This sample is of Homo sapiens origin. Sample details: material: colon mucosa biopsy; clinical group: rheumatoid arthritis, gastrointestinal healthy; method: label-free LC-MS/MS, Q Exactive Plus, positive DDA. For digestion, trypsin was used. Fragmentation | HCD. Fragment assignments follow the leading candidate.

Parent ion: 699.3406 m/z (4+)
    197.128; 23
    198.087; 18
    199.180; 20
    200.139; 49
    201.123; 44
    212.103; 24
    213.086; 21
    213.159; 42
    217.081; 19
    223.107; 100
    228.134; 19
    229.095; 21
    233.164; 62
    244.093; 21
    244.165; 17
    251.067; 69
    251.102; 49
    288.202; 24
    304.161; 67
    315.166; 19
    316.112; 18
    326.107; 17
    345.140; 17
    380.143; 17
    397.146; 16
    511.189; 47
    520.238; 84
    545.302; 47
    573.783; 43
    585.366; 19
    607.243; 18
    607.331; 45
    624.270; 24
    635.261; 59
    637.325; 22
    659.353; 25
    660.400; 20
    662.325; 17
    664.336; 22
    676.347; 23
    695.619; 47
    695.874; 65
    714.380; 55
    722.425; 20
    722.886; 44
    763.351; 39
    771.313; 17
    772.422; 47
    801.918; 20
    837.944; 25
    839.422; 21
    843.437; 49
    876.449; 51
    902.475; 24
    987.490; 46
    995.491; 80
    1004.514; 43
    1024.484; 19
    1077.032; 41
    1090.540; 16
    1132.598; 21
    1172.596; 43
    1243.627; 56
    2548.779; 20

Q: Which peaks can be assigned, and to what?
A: 304.16 [y2 +ER], 520.24 [y4 +SE], 635.26 [y5 +D], 763.35 [y6 +K], 876.45 [y7 +L], 1004.51 [y8 +Q], 1132.60 [y9 +K], 722.89 [y12^2 +QAL], 772.42 [y13^2 +V], 837.94 [y14^2 +M], 902.48 [y15^2 +E], 995.49 [y17^2 +GE], 1077.03 [y18^2 +Y], 244.09 [b3 +EGG], 987.49 [y8-NH3], 714.38 [y12-NH3^2], 397.15 [b5-H2O], 511.19 [b6-H2O], 624.27 [b7-H2O], 229.10 [int. GGN], 316.11 [int. GEE]

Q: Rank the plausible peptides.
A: EGGGNNLYGEEMVQALKQLKDSEER 0.99

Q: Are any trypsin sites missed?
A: The missed-cleavage count is 2, with no cut after K17 and K20.

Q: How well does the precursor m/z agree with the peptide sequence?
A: Calc. m/z 699.3383, error +3.3 ppm.